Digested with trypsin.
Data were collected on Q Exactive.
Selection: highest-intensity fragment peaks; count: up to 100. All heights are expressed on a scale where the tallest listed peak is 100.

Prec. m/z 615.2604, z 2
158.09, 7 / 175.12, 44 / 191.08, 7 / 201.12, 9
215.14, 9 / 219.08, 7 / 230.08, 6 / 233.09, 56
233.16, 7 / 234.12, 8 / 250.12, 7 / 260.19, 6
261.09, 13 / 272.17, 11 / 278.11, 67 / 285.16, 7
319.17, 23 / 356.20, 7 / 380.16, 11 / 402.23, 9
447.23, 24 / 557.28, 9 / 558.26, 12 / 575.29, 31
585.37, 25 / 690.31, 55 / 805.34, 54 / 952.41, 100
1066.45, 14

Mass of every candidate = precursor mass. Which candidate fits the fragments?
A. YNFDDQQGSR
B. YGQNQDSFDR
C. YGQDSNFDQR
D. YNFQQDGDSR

A fits best. Matched b and y ions stand at 9 for A, 2 for B, 2 for C and 5 for D.

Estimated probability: 99%
Ions assigned:
- y(8), 952.41
- b(2), 278.11
- y(6), 690.31
- y(7), 805.34
- y(1), 175.12
- y(5), 575.29
- y(4), 447.23
- y(3), 319.17
- y(9), 1066.45
- b(2)-NH3, 261.09
- y(5)-NH3, 558.26
- y(5)-H2O, 557.28
- y(1)-NH3, 158.09
- a(2), 250.12